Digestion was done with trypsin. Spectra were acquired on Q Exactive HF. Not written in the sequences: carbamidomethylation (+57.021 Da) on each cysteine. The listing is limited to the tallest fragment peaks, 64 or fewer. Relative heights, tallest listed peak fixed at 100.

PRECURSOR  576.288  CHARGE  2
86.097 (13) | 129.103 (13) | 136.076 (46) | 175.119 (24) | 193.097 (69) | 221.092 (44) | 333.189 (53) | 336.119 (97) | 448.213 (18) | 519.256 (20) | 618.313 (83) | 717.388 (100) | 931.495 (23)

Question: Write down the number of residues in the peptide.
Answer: The peptide is 11 residues long.

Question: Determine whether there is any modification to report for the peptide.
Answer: None to report.

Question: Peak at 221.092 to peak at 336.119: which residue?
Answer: The separation is 115.027, consistent with aspartate (D) at residue mass 115.027.

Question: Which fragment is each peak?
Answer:
175.119,y1 +R
333.189,y3 +SA
448.213,y4 +D
519.256,y5 +A
618.313,y6 +V
717.388,y7 +V
931.495,y9 +DV
221.092,b2 +GY
336.119,b3 +D
193.097,a2
136.076,imm. Y

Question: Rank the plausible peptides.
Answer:
1. GYDVVVADSAR (0.99)